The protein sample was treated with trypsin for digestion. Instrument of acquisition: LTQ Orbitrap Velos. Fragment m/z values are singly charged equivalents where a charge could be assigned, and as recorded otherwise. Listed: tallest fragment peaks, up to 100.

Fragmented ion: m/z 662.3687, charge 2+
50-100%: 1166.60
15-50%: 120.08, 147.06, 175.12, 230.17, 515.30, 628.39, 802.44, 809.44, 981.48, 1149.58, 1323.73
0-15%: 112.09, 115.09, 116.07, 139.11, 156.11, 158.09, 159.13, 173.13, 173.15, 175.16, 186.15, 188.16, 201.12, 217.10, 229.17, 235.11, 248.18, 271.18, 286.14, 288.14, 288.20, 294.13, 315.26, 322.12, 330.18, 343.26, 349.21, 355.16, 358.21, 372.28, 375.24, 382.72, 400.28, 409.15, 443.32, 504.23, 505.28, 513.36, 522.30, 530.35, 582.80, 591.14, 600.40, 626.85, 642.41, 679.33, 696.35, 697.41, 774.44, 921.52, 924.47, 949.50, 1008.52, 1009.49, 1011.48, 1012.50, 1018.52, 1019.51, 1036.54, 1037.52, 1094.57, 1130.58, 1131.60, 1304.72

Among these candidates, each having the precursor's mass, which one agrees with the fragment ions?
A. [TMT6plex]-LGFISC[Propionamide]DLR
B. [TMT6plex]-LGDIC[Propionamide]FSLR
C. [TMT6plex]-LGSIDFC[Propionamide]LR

The answer is [TMT6plex]-LGDIC[Propionamide]FSLR, option B. The matched b and y ions number 8 for A, 15 for B and 8 for C.

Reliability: almost certain, 99%
Fragment annotation: 112.09 = immonium R-NH3; 120.08 = immonium F; 158.09 = y1-NH3+; 173.13 = SL-CO internal; 175.12 = y1+; 201.12 = SL internal; 217.10 = FS-H2O internal; 230.17 = cleaved tag; 235.11 = FS internal; 271.18 = y2-NH3+; 286.14 = GDI internal; 288.14 = IC[Propionamide] internal; 288.20 = y2+; 294.13 = C[Propionamide]F-CO internal; 315.26 = a1+; 322.12 = C[Propionamide]F internal; 343.26 = b1+; 358.21 = y3-NH3+; 372.28 = a2+; 375.24 = y3+; 400.28 = b2+; 409.15 = C[Propionamide]FS internal; 505.28 = y4-NH3+; 515.30 = b3+; 522.30 = y4+; 600.40 = a4+; 628.39 = b4+; 679.33 = y5-NH3+; 696.35 = y5+; 774.44 = a5+; 802.44 = b5+; 809.44 = y6+; 924.47 = y7+; 949.50 = b6+; 981.48 = y8+; 1018.52 = b7-H2O+; 1036.54 = b7+; 1323.73 = prec+